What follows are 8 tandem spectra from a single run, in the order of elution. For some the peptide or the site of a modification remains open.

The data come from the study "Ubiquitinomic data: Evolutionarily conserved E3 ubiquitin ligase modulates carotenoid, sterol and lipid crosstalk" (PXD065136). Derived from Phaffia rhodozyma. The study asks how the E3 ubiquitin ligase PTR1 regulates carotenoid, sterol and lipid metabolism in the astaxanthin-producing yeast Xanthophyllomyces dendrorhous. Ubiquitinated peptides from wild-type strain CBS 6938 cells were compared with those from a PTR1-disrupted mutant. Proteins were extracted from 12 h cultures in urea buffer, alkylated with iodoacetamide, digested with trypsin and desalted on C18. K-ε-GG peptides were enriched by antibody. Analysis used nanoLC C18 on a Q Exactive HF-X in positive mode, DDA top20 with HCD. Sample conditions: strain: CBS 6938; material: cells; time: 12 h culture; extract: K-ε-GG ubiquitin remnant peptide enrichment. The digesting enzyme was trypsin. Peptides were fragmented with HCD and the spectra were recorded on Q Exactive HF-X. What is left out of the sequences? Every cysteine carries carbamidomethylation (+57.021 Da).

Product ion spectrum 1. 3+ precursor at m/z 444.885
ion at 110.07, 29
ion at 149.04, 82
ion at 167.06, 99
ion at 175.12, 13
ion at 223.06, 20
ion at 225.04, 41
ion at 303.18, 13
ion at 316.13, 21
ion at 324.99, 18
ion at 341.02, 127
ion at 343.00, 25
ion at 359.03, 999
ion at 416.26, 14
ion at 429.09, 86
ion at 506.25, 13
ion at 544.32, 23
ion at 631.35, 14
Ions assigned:
m/z 175.12: y1
m/z 303.18: y2
m/z 416.26: y3
m/z 544.32: y5
m/z 631.35: y6
m/z 506.25: y10(2+)
m/z 316.13: b6(2+)
m/z 110.07: Imm-H
Ranking:
1. PSHHGDASGAIQR - 90%
Calculated monoisotopic mass: 1331.6331 Da; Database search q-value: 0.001; Neutral mass: 1331.633 Da

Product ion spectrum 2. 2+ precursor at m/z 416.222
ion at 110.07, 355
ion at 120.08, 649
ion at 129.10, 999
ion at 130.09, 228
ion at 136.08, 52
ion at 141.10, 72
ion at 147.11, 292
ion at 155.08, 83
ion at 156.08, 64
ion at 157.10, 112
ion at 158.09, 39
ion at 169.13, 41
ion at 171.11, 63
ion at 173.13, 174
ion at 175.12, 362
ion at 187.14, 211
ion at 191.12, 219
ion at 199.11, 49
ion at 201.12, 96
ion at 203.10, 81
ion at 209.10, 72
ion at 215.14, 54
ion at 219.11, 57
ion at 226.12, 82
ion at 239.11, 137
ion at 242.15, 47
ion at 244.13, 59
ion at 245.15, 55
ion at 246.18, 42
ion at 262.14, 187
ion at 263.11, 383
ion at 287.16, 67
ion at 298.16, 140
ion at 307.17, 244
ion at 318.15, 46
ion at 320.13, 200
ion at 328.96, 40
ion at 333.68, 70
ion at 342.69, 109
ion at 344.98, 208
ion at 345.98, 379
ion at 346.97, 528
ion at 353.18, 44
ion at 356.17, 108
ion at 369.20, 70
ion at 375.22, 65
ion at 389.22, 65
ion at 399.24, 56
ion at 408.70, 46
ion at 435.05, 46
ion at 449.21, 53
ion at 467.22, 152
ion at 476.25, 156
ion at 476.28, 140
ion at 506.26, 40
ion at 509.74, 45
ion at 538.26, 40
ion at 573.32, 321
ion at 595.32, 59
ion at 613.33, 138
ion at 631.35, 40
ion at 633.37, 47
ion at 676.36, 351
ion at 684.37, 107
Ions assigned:
m/z 147.11: y1
m/z 262.14: y2
m/z 375.22: y3
m/z 613.33: y5
m/z 307.17: y5(2+)
m/z 684.37: y6
m/z 342.69: y6(2+)
m/z 219.11: b2
m/z 356.17: b3
m/z 129.10: y1-18
m/z 130.09: y1-17
m/z 244.13: y2-18
m/z 595.32: y5-18
m/z 298.16: y5-18(2+)
m/z 333.68: y6-18(2+)
m/z 191.12: a2
m/z 467.22: internal HTLD
m/z 110.07: Imm-H
m/z 120.08: Imm-F
Ranking:
1. FAHTLDK - 99%
Calculated monoisotopic mass: 830.4287 Da; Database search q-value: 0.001; Neutral mass: 830.429 Da

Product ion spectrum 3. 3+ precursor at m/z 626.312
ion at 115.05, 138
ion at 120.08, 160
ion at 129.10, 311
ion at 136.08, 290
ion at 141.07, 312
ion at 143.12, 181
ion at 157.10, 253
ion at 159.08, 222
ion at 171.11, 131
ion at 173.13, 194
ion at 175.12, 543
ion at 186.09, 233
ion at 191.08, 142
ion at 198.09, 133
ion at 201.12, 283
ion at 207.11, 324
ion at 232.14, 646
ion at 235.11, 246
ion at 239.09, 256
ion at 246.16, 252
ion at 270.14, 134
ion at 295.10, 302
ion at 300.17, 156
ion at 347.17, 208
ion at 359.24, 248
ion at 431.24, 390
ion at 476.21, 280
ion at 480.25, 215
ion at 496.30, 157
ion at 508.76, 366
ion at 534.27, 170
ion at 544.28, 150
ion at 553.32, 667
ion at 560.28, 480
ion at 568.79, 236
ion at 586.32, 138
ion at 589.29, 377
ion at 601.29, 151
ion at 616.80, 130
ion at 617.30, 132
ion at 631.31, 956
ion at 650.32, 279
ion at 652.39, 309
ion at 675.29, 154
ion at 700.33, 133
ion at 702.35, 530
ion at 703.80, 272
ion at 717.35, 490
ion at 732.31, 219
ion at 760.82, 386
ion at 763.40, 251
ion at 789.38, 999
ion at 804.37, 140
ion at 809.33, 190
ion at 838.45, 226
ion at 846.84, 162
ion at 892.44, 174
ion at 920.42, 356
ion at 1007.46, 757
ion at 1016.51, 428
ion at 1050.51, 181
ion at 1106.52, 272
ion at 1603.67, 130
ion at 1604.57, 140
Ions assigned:
m/z 175.12: y1
m/z 431.24: y3
m/z 560.28: y4
m/z 631.31: y5
m/z 702.35: y6
m/z 789.38: y7
m/z 920.42: y8
m/z 1007.46: y9
m/z 1106.52: y10
m/z 804.37: y14(2+)
m/z 157.10: b2
m/z 650.32: b13-18(2+)
m/z 129.10: a2
m/z 544.28: internal N(deam)SK(gg)V
Ranking:
1. VGLGN(deam)SK(gg)VSMSAAEQQR - 90%
Calculated monoisotopic mass: 1875.9109 Da; Neutral mass: 1875.914 Da

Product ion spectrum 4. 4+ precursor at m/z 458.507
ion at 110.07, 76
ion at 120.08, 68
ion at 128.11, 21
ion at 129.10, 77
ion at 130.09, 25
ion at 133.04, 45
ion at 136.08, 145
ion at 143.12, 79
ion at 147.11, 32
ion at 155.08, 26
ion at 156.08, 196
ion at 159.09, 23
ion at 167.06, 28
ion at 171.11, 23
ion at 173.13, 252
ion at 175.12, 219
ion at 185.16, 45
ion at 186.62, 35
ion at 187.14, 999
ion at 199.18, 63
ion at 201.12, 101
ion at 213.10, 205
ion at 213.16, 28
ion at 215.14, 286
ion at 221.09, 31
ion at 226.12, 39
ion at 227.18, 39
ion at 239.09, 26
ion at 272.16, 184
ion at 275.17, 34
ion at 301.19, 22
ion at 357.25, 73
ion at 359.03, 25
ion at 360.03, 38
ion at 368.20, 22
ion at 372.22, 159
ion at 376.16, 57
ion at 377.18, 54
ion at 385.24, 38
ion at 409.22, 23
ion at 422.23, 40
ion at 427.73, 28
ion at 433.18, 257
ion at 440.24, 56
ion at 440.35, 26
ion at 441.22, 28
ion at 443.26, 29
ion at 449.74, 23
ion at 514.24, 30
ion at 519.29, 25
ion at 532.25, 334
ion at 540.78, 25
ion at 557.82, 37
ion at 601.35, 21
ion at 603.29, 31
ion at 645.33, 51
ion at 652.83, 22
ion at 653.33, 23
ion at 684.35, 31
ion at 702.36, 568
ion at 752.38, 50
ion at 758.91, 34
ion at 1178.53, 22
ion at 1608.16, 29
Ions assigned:
m/z 147.11: y1
m/z 275.17: y3
m/z 372.22: y4
m/z 186.62: y4(2+)
m/z 443.26: y5
m/z 603.29: y6
m/z 540.78: y10(2+)
m/z 652.83: y12(2+)
m/z 758.91: y14(2+)
m/z 201.12: b2
m/z 557.82: b10(2+)
m/z 129.10: y1-18
m/z 130.09: y1-17
m/z 173.13: a2
m/z 226.12: internal APG
m/z 110.07: Imm-H
m/z 133.04: Imm-C(cam)
m/z 653.33: y12(2+) isotope
Ranking:
1. TVILVSHHVQLCAPGAK via the M+1 peak - 99%
Calculated monoisotopic mass: 1828.9982 Da; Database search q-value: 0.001; Neutral mass: 1829.999 Da (M+1 peak)

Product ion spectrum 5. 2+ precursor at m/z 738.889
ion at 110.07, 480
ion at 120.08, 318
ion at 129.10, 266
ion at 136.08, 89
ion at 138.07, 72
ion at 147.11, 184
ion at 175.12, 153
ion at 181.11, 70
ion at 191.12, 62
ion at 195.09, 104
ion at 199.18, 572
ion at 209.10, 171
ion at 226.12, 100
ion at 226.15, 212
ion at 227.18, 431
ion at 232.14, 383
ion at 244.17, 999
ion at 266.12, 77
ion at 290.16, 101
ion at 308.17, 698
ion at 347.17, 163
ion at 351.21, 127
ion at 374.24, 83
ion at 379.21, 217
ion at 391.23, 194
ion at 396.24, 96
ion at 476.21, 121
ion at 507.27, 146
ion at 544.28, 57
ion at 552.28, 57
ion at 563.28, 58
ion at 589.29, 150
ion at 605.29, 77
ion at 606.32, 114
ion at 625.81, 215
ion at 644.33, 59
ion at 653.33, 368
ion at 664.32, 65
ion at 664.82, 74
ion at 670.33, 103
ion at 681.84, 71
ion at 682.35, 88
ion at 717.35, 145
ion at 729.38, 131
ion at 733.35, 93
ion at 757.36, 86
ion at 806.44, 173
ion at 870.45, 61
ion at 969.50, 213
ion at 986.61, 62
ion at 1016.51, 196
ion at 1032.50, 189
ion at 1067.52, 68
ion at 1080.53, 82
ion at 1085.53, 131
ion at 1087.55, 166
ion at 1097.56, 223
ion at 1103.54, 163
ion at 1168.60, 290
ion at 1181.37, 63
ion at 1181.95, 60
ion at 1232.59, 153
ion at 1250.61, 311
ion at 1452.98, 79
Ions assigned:
m/z 147.11: y1
m/z 244.17: y2
m/z 391.23: y3
m/z 606.32: y5
m/z 806.44: y7
m/z 969.50: y8
m/z 1097.56: y9
m/z 1168.60: y10
m/z 653.33: y11(2+)
m/z 681.84: y12(2+)
m/z 308.17: b3
m/z 379.21: b4
m/z 507.27: b5
m/z 670.33: b6
m/z 757.36: b7
m/z 870.45: b8
m/z 1085.53: b10
m/z 129.10: y1-18
m/z 226.15: y2-18
m/z 1080.53: y9-17
m/z 644.33: y11-18(2+)
m/z 290.16: b3-18
m/z 1067.52: b10-18
m/z 351.21: a4
m/z 729.38: prec-18(2+)
m/z 181.11: internal HA-28
m/z 195.09: internal GH
m/z 209.10: internal HA
m/z 266.12: internal GHA
m/z 110.07: Imm-H
m/z 120.08: Imm-F
m/z 136.08: Imm-Y
m/z 682.35: y12(2+) isotope
Ranking:
1. LGHAQYSLSQFPK via the M+1 peak - 99%
Calculated monoisotopic mass: 1474.7569 Da; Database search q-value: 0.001; Neutral mass: 1475.763 Da (M+1 peak)

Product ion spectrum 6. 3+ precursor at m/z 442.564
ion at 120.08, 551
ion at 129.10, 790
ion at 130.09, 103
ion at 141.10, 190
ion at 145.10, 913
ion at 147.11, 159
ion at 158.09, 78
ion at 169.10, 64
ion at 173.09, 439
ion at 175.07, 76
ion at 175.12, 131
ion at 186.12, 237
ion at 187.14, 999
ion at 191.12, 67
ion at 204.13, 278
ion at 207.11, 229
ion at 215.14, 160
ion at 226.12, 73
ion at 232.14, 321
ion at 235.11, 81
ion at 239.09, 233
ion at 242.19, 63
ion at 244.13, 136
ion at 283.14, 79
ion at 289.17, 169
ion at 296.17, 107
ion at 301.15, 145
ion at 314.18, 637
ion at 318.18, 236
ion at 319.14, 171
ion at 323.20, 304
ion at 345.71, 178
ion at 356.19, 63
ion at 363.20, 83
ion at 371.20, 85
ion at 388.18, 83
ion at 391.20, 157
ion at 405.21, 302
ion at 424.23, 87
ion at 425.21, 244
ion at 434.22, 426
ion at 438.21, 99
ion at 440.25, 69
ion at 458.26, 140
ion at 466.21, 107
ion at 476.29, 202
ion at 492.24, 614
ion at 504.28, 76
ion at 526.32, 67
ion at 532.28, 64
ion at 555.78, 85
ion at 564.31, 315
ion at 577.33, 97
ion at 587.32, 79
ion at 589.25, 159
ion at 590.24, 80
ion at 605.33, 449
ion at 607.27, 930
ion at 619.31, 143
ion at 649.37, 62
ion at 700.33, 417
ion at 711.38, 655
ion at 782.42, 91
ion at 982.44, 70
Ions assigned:
m/z 147.11: y1
m/z 204.13: y2
m/z 318.18: y3
m/z 405.21: y4
m/z 492.24: y5
m/z 607.27: y6
m/z 982.44: y9
m/z 555.78: y10(2+)
m/z 215.14: b2
m/z 458.26: b4
m/z 605.33: b5
m/z 129.10: y1-18
m/z 130.09: y1-17
m/z 186.12: y2-18
m/z 301.15: y3-17
m/z 388.18: y4-17
m/z 589.25: y6-18
m/z 590.24: y6-17
m/z 440.25: b4-18
m/z 587.32: b5-18
m/z 187.14: a2
m/z 577.33: a5
m/z 175.07: internal SS
m/z 242.19: internal LK
m/z 244.13: internal KD
m/z 391.20: internal KDF
m/z 504.28: internal LKDF
m/z 120.08: Imm-F
Ranking:
1. TLKDFLDSSNGK via the M+1 peak - 99%
Calculated monoisotopic mass: 1323.6670 Da; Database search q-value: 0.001; Neutral mass: 1324.670 Da (M+1 peak)

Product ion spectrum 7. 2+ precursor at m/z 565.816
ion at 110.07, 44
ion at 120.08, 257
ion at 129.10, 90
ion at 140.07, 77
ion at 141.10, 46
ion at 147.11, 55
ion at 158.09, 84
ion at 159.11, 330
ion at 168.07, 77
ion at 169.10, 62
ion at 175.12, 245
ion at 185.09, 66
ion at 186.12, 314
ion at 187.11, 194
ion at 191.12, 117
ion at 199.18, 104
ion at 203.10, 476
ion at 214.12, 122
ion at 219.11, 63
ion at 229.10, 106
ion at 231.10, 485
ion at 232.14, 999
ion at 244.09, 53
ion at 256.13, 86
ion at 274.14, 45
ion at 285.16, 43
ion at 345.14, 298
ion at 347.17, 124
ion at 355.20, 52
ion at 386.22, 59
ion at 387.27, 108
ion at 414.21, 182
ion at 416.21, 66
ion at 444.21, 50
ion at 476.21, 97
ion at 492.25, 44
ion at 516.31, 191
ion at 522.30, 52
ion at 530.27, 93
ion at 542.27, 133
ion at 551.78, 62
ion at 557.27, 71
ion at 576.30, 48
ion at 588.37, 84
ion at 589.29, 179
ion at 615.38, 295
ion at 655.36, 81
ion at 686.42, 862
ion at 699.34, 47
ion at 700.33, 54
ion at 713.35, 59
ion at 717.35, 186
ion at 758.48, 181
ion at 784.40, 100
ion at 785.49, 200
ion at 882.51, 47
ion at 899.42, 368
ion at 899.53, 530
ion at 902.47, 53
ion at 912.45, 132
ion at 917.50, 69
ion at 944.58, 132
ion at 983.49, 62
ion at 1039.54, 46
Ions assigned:
m/z 175.12: y1
m/z 387.27: y3
m/z 516.31: y4
m/z 615.38: y5
m/z 686.42: y6
m/z 785.49: y7
m/z 899.53: y8
m/z 231.10: b2
m/z 345.14: b3
m/z 444.21: b4
m/z 158.09: y1-17
m/z 882.51: y8-17
m/z 203.10: a2
m/z 416.21: a4
m/z 285.16: internal NVA
Ranking:
1. TENVAVELVR via the M+1 peak - 99%
Calculated monoisotopic mass: 1128.6139 Da; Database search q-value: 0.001; Neutral mass: 1129.617 Da (M+1 peak)

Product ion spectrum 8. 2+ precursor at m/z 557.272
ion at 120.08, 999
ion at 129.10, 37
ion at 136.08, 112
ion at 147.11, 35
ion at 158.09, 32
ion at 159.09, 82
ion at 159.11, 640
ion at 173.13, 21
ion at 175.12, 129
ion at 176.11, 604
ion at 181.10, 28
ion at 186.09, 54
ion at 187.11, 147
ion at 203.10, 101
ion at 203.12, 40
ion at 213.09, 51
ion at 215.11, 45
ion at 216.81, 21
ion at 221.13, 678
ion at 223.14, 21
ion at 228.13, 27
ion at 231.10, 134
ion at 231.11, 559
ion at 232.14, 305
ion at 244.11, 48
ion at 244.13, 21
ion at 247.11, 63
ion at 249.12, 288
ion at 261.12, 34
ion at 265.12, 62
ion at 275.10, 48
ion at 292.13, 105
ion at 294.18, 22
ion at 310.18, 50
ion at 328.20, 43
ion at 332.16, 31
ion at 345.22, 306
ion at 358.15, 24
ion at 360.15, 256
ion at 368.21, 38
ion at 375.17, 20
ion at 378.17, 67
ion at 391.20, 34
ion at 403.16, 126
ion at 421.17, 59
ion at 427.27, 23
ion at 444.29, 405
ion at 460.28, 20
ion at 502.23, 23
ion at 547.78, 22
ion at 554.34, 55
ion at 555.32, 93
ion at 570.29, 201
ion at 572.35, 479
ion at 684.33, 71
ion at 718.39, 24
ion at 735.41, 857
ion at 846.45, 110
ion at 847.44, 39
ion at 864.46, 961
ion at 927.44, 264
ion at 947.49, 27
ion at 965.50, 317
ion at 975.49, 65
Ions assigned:
m/z 147.11: y1
m/z 310.18: y2
m/z 570.29: y4
m/z 684.33: y5
m/z 927.44: y7
m/z 187.11: b2
m/z 244.13: b3
m/z 129.10: y1-18
m/z 159.11: a2
m/z 136.08: Imm-Y
m/z 159.09: Imm-W
Ranking:
1. SVGWNPYYK - 80%
2. none of these - 20%
Neutral mass: 1112.529 Da